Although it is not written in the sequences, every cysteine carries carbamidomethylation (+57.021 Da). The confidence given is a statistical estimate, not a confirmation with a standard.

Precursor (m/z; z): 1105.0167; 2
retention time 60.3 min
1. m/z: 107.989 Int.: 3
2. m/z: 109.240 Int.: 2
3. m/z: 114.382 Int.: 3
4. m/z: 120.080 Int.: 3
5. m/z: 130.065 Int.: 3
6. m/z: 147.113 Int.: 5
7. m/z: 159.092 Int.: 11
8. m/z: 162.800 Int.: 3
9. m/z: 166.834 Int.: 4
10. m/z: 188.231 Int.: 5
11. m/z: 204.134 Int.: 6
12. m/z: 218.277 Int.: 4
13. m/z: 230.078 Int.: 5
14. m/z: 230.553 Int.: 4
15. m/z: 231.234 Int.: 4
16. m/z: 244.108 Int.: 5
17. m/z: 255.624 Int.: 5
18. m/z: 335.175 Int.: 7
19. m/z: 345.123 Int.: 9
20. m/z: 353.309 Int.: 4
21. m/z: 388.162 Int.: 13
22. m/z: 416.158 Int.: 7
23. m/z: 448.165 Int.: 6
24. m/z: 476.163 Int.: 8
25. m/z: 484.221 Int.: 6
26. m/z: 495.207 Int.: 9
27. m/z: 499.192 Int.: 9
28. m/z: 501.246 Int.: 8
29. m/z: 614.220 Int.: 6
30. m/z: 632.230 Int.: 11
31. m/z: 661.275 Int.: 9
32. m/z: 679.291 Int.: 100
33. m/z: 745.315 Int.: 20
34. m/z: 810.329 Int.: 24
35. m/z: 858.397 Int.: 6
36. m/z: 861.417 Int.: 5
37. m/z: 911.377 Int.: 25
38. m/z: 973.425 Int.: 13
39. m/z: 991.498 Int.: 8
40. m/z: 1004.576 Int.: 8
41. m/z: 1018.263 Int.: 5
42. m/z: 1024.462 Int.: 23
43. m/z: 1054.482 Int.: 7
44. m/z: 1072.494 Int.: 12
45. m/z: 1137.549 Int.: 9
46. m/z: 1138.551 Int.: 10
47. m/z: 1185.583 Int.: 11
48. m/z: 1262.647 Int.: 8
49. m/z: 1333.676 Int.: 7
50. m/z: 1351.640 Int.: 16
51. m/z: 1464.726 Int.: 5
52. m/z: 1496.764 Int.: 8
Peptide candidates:
1. IN[Deamidated]GGWTDIDVIITMPSCMGK (prob. 90%)
PTMs: deamidation on N2; Elemental formula: C95H153N23O31S3; Mass error: -3.5 ppm; Bond coverage: 12 of 19; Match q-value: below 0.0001; Species: Prevotella intermedia; Observed mass: 2208.019 Da
Ions assigned:
147.113	y1
159.092	imm. W
204.134	y2
230.078	internal N[Deamidated]GG
244.108	internal GW
335.175	y3
345.123	internal PSC
416.158	internal N[Deamidated]GGW
476.163	internal MPSC
495.207	y4
661.275	y6-H2O
679.291	y6
745.315	b7
810.329	y7
858.397	b8
911.377	y8
973.425	b9
1024.462	y9
1054.482	b10-H2O
1072.494	b10
1137.549	y10
1138.551	y10 13C
1185.583	b11
1351.640	y12
1464.726	y13

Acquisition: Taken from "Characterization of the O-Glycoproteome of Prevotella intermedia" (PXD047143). The sample was sourced from Prevotella intermedia ATCC 25611 = DSM 20706. The enzyme used for digestion was trypsin. For these measurements the instrument was Orbitrap Fusion Lumos.